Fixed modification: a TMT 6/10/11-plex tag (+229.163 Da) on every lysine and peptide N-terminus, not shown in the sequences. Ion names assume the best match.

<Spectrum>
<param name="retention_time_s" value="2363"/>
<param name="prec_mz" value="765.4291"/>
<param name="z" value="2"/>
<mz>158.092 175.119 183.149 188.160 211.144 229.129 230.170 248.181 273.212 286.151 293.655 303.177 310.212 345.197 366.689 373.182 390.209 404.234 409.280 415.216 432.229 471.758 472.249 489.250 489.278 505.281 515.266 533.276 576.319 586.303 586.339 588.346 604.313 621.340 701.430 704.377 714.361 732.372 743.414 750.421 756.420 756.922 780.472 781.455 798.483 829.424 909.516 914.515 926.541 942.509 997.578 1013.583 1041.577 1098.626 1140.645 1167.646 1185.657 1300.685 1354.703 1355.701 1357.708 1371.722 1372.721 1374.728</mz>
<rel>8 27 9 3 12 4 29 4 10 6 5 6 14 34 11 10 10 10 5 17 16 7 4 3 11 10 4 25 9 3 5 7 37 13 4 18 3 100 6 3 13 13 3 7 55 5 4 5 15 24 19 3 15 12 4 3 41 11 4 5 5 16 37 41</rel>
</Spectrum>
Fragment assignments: 158.092 (y1-NH3); 175.119 (y1); 183.149 (PL-CO internal); 211.144 (PL internal); 229.129 (y2-NH3); 230.170 (tag ion); 286.151 (y3-NH3); 303.177 (y3); 310.212 (PLV internal); 345.197 (b1); 373.182 (y4-NH3); 390.209 (y4); 404.234 (a2); 409.280 (PLVV internal); 432.229 (b2); 472.249 (y5-NH3); 489.278 (y5); 505.281 (a3); 515.266 (b3-H2O); 533.276 (b3); 576.319 (a4); 586.303 (b4-H2O); 588.346 (y6); 604.313 (b4); 701.430 (y7); 704.377 (a5); 714.361 (b5-H2O); 732.372 (b5); 756.420 (parent-H2O++); 756.922 (parent-H2O++ iso1); 780.472 (y8-H2O); 781.455 (y8-NH3); 798.483 (y8); 829.424 (b6); 909.516 (y9-NH3); 914.515 (a7); 926.541 (y9); 942.509 (b7); 997.578 (y10); 1013.583 (a8); 1041.577 (b8); 1098.626 (y11); 1140.645 (b9); 1167.646 (y12-H2O); 1185.657 (y12)
Matches:
  DSTAQPLVVSGAR - 99%
Matched intensity: 76%; Cleavages seen: 11 of 12; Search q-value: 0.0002; Protein match: GH25853p (Dmel\CG10132, Q9VIU8); Residues: 475-487; Taxon: Drosophila melanogaster

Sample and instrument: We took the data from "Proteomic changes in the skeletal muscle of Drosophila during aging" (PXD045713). Biological source: Drosophila melanogaster. Conditions of this sample: run type: fraction series; strain: w1118; material: thorax (skeletal muscle), male; mixed conditions: age 1 week and 8 weeks; fraction: 9. Proteins were proteolysed with trypsin. MS2 spectra: HCD, acquired on Orbitrap Fusion.